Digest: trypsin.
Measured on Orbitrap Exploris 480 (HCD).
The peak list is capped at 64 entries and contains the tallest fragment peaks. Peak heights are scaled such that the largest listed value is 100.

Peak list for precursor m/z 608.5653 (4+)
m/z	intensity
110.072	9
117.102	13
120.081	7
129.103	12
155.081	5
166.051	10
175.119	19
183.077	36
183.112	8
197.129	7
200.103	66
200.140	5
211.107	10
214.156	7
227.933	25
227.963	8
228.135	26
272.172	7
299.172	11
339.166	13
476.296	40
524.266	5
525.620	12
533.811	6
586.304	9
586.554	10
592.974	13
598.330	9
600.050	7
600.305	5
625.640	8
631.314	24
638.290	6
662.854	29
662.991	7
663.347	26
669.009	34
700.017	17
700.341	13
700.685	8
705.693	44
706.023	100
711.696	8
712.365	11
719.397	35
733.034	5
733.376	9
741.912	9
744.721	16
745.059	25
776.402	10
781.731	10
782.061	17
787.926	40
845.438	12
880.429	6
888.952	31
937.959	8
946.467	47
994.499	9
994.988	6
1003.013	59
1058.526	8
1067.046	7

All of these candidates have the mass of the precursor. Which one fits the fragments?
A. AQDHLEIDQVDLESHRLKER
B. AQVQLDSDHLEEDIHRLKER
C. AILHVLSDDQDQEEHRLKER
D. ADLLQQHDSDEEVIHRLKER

Candidate B: AQVQLDSDHLEEDIHRLKER.

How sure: almost certain
Fragment assignments: 110.072 [imm(H)] | 175.119 [y(1)] | 183.077 [b(2)-NH3] | 200.103 [b(2)] | 200.140 [int. QV-CO] | 228.135 [int. QV] | 299.172 [b(3)] | 476.296 [y(7)++] | 525.620 [y(12)+++] | 533.811 [y(8)++] | 592.974 [y(14)+++] | 598.330 [y(9)++] | 631.314 [y(15)+++] | 662.854 [y(10)++] | 669.009 [y(16)+++] | 711.696 [y(17)+++] | 719.397 [y(11)++] | 744.721 [y(18)+++] | 745.059 [y(18)+++ 13C] | 787.926 [y(12)++] | 845.438 [y(13)++] | 888.952 [y(14)++] | 937.959 [y(15)-NH3++] | 946.467 [y(15)++] | 994.499 [y(16)-NH3++] | 1003.013 [y(16)++] | 1058.526 [y(17)-NH3++] | 1067.046 [y(17)++]